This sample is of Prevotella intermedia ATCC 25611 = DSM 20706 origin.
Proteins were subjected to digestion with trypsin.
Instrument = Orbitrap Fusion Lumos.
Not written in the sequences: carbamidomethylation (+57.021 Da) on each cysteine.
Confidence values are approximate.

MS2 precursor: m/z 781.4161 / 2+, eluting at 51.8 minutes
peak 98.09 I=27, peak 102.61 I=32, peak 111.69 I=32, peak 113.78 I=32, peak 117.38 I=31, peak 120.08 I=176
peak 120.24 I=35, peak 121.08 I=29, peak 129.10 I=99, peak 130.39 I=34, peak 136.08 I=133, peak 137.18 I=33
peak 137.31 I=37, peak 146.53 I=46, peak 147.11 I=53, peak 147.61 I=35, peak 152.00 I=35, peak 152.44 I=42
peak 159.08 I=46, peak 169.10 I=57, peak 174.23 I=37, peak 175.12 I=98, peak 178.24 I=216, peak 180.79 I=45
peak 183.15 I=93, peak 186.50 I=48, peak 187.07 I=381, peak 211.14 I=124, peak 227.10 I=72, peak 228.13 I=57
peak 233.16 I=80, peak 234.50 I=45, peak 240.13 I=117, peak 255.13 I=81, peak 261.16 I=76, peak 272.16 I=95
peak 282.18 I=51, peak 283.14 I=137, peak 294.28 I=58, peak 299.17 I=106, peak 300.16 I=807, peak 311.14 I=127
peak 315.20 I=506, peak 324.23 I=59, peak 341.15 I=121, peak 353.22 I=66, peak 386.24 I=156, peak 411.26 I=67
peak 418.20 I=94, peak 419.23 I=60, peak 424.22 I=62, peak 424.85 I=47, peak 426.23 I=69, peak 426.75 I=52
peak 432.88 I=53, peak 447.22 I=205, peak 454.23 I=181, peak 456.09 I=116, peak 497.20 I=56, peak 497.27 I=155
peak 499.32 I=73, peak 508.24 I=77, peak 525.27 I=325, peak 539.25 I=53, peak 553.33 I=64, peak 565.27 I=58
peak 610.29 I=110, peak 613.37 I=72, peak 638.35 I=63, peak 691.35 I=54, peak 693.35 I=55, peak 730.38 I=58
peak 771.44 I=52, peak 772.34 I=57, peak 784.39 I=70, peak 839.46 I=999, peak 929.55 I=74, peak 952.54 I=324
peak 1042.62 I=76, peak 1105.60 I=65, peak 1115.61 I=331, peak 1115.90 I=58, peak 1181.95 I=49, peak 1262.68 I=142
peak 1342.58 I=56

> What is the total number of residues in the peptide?
14 residues.

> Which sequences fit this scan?
N[+0.9840]ALFYLPENLAPAK
Match probability: 98%

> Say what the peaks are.
120.08 → Imm-F
129.10 → y1-H2O
136.08 → Imm-Y
147.11 → y1
159.08 → a2
169.10 → internal AP
183.15 → internal LP-CO
187.07 → b2
211.14 → internal LP
227.10 → internal PE
228.13 → internal NL
233.16 → internal LF-CO
240.13 → internal APA
261.16 → internal LF
272.16 → a3
282.18 → internal LAP
283.14 → internal FY-CO
299.17 → internal NLA
300.16 → b3
311.14 → internal FY
315.20 → y3
341.15 → internal PEN
353.22 → internal LAPA
386.24 → y4
419.23 → a4
424.22 → internal LFY
447.22 → b4
454.23 → internal LPEN
499.32 → y5
525.27 → internal PENLA
610.29 → b5
613.37 → y6
839.46 → y8
952.54 → y9
1115.61 → y10
1262.68 → y11

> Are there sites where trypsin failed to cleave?
No, none.